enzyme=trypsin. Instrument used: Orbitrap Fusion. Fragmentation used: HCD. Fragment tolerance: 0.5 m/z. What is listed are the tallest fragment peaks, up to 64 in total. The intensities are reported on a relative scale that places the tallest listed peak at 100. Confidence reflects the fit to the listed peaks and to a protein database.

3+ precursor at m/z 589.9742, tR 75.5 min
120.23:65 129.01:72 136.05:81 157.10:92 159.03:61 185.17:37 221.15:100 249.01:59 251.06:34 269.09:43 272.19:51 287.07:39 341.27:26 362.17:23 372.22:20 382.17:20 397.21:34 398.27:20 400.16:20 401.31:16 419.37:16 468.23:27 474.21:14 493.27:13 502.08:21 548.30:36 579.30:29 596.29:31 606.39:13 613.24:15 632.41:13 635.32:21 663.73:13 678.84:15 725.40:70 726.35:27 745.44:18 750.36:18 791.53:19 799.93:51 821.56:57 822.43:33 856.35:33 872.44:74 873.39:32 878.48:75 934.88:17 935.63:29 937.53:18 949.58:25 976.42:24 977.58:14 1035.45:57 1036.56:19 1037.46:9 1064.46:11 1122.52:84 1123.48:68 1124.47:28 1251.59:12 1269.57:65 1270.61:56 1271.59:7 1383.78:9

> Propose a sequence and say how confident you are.
VGASALFSYFEQAHIK [0.99]

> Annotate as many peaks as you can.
{"imm(F)": 120.23, "a2 or y1-H2O": 129.01, "imm(Y)": 136.05, "b2": 157.10, "y3": 397.21, "y4": 468.23, "y5-NH3": 579.30, "y5": 596.29, "y10++": 635.32, "y6": 725.40, "y6 iso1": 726.35, "y7": 872.44, "y7 iso1": 873.39, "y8": 1035.45, "y8 iso1": 1036.56, "y9": 1122.52, "y9 iso1": 1123.48, "y10-H2O": 1251.59, "y10": 1269.57, "y10 iso1": 1270.61}

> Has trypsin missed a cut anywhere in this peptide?
Count: 0.

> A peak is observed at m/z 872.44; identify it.
m/z 872.44 is due to y7, that is, the last 7 residues (FEQAHIK), charge 1+.

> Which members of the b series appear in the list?
b2.